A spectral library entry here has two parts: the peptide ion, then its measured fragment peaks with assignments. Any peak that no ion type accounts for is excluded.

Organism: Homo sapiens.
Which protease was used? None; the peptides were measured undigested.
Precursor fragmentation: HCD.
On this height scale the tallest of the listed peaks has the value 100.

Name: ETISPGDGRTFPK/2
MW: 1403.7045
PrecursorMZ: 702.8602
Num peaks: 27
129.102 16 y(1)-H2O
173.128 4 internal IS-CO
183.114 5 internal IS-H2O
185.092 6 internal SP
201.123 10 internal IS
203.102 4 a(2)
213.088 21 b(2)-H2O
226.155 6 y(2)-H2O
231.098 17 b(2)
244.166 18 y(2)
298.178 4 internal ISP
326.172 23 b(3)-H2O
344.181 6 b(3)
413.203 13 b(4)-H2O
431.215 5 b(4)
487.757 35 y(9)++
531.274 28 y(10)++
587.819 5 y(11)++
693.856 19 precursor-H2O++
705.404 18 y(6)
877.454 12 y(8)
956.488 6 y(9)-H2O
957.490 7 y(9)-NH3
974.505 100 y(9)
1043.525 6 y(10)-H2O
1061.540 53 y(10)
1174.618 11 y(11)
Est. probability: 99%

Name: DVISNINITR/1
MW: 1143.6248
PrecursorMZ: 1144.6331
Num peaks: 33
175.119 38 y(1)
187.107 4 a(2)
200.139 4 internal NI-CO
202.082 6 internal SN
215.102 12 b(2)
228.134 8 internal NI
276.167 7 y(2)
297.156 6 internal ISN-H2O
315.166 10 internal ISN
328.187 21 b(3)
389.251 6 y(3)
415.219 7 b(4)
429.208 9 internal SNIN
503.297 8 y(4)
511.251 20 b(5)-H2O
512.240 4 b(5)-NH3
529.261 11 b(5)
614.356 4 a(6)
616.378 8 y(5)
625.319 8 b(6)-NH3
642.347 27 b(6)
713.395 8 y(6)-NH3
730.425 6 y(6)
739.369 6 b(7)-NH3
756.391 11 b(7)
800.428 3 y(7)-NH3
817.453 6 y(7)
852.443 5 b(8)-NH3
869.473 9 b(8)
930.536 5 y(8)
1029.606 100 y(9)
1126.626 63 precursor-H2O
1127.607 43 precursor-NH3
Est. probability: 99%

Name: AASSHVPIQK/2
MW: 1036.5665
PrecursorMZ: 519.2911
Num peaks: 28
110.071 14 imm(H)
115.087 24 a(2)
129.102 55 y(1)-H2O
130.086 32 y(1)-NH3
143.081 24 b(2)
147.113 48 y(1)
257.160 12 y(2)-H2O
258.145 34 y(2)-NH3
275.172 21 y(2)
324.163 11 internal SHV
325.666 12 b(7)++
361.222 20 y(6)++
404.740 16 y(7)++
411.199 17 internal SSHV
426.212 18 a(5)
448.253 27 y(8)++
454.204 36 b(5)
483.771 22 y(9)++
485.308 100 y(4)
510.779 20 precursor-NH3++
525.275 17 a(6)
535.262 12 b(6)-H2O
553.274 97 b(6)
584.376 31 y(5)
650.320 11 b(7)
721.431 15 y(6)
763.408 41 b(8)
895.493 20 y(8)
Est. probability: 99%

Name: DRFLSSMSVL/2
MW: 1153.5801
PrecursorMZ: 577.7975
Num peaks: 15
132.102 19 y(1)
159.113 9 internal SV-CO
187.107 12 internal SV
231.170 17 y(2)
532.287 15 b(4)
619.323 19 b(5)
688.336 10 b(6)-H2O
706.347 34 b(6)
809.396 20 a(7)
837.395 29 b(7)
896.432 29 a(8)
906.416 100 b(8)-H2O
924.423 84 b(8)
995.497 37 a(9)
1023.497 32 b(9)
Est. probability: 99%

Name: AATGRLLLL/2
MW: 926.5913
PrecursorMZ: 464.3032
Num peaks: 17
115.087 47 a(2)
132.102 42 y(1)
143.081 24 b(2)
245.185 27 y(2)
333.207 14 b(7)-H2O++
389.753 8 b(8)-H2O++
457.251 11 b(5)
570.338 18 b(6)
665.408 23 b(7)-H2O
683.421 68 b(7)
684.463 23 y(6)
768.509 19 y(7)-NH3
778.497 10 b(8)-H2O
785.525 100 y(7)
796.501 35 b(8)
838.557 7 y(8)-H2O
856.557 13 y(8)
Est. probability: 99%

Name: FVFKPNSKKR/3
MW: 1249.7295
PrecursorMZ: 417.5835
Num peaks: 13
120.081 86 imm(F)
175.119 25 y(1)
219.149 53 a(2)
276.171 9 internal FK
303.214 10 y(2)
365.224 36 y(6)++
429.272 13 y(7)++
502.806 20 y(8)++
538.811 5 b(9)++
552.338 11 y(9)++
711.434 6 y(6)-H2O
712.409 6 y(6)-NH3
729.437 100 y(6)
Est. probability: 99%